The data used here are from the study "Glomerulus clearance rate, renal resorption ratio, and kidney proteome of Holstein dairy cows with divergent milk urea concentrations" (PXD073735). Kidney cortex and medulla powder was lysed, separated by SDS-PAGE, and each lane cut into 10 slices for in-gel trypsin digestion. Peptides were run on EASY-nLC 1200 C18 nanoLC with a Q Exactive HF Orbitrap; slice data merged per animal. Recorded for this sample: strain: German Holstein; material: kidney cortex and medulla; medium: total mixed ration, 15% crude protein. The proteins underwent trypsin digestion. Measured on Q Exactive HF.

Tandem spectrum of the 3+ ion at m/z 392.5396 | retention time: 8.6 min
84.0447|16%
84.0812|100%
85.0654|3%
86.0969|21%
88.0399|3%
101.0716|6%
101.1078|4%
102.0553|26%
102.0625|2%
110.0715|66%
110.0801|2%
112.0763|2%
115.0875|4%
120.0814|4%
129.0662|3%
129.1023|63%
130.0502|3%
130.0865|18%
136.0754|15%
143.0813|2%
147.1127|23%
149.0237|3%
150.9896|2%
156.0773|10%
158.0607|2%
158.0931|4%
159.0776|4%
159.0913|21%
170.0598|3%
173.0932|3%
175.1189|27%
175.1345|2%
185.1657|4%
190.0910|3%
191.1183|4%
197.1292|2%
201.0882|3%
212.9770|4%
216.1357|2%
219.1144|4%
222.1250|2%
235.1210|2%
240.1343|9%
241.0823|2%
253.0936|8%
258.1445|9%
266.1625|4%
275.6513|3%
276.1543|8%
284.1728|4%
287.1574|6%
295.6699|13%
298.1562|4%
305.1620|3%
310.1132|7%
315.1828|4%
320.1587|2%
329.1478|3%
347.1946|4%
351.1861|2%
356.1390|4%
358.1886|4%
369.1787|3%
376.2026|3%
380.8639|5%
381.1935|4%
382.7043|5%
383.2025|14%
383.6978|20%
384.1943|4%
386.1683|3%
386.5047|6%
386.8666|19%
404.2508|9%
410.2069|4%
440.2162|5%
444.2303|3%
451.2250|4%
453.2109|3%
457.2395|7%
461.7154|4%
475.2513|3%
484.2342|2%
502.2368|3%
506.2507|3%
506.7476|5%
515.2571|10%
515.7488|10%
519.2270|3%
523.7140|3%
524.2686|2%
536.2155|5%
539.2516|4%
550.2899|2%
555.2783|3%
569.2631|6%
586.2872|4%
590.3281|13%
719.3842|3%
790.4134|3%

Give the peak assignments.
147.1127 (y(1)+); 276.1543 (y(2)+); 404.2508 (y(3)+); 590.3281 (y(4)+); 295.6699 (y(4)++); 719.3842 (y(5)+); 790.4134 (y(6)+); 524.2686 (y(8)++); 457.2395 (b(4)+); 586.2872 (b(5)+); 515.2571 (b(8)++); 129.1023 (y(1)-H2O+); 130.0865 (y(1)-NH3+); 258.1445 (y(2)-H2O+); 287.1574 (y(4)-NH3++); 351.1861 (y(5)-H2O++); 451.2250 (y(7)-H2O++); 515.7488 (y(8)-NH3++); 240.1343 (b(2)-NH3+); 369.1787 (b(3)-NH3+); 440.2162 (b(4)-NH3+); 569.2631 (b(5)-NH3+); 506.2507 (b(8)-H2O++); 506.7476 (b(8)-NH3++); 101.1078 (a(1)+); 386.8666 (precursor-NH3+++); 329.1478 (int QEA); 84.0447 (imm E-H2O); 84.0812 (imm K-NH3); 101.0716 (imm Q); 102.0553 (imm E); 159.0913 (imm W)

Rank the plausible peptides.
KQEAEWKEK (prob. 0.99)

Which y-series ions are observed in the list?
y1, y2, y3, y4, y5, y6 and y8.